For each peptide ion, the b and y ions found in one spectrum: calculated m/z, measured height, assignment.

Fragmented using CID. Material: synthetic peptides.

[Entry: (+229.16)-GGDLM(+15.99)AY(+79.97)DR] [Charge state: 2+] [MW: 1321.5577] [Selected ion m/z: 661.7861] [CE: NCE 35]
MZ = 459.240; intensity = 100; ion = b3
MZ = 864.332; intensity = 57; ion = y6
MZ = 1148.453; intensity = 27; ion = b8
MZ = 604.213; intensity = 19; ion = y4
MZ = 572.324; intensity = 16; ion = b4
MZ = 719.360; intensity = 10; ion = b5
MZ = 790.397; intensity = 7; ion = b6
MZ = 751.248; intensity = 5; ion = y5
MZ = 533.176; intensity = 4; ion = y3
MZ = 1033.426; intensity = 4; ion = b7
MZ = 287.192; intensity = 3; ion = b1
MZ = 344.213; intensity = 3; ion = b2
MZ = 979.359; intensity = 2; ion = y7
MZ = 1036.380; intensity = 2; ion = y8
MZ = 290.146; intensity = 1; ion = y2
MZ = 376.128; intensity = 1; ion = y5^2+

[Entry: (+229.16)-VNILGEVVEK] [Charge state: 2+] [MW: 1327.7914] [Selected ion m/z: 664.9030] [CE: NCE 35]
MZ = 855.514; intensity = 100; ion = b6
MZ = 954.582; intensity = 76; ion = b7
MZ = 1053.651; intensity = 66; ion = b8
MZ = 1182.693; intensity = 39; ion = b9
MZ = 474.292; intensity = 24; ion = y4
MZ = 375.224; intensity = 22; ion = y3
MZ = 556.366; intensity = 22; ion = b3
MZ = 669.450; intensity = 22; ion = b4
MZ = 276.155; intensity = 14; ion = y2
MZ = 726.471; intensity = 14; ion = b5
MZ = 443.282; intensity = 9; ion = b2
MZ = 1000.567; intensity = 9; ion = y9
MZ = 773.440; intensity = 7; ion = y7
MZ = 329.239; intensity = 4; ion = b1
MZ = 886.524; intensity = 4; ion = y8
MZ = 603.335; intensity = 3; ion = y5
MZ = 443.766; intensity = 2; ion = y8^2+
MZ = 387.224; intensity = 1; ion = y7^2+
MZ = 660.356; intensity = 1; ion = y6

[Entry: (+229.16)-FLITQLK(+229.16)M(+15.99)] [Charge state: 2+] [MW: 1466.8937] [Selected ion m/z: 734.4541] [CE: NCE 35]
MZ = 651.931; intensity = 100; ion = b7^2+
MZ = 603.407; intensity = 56; ion = b3
MZ = 490.323; intensity = 44; ion = b2
MZ = 704.454; intensity = 44; ion = b4
MZ = 377.239; intensity = 33; ion = b1
MZ = 865.501; intensity = 33; ion = y5
MZ = 832.513; intensity = 22; ion = b5
MZ = 945.597; intensity = 22; ion = b6
MZ = 978.586; intensity = 22; ion = y6
MZ = 1091.670; intensity = 22; ion = y7
MZ = 523.311; intensity = 11; ion = y2
MZ = 636.395; intensity = 11; ion = y3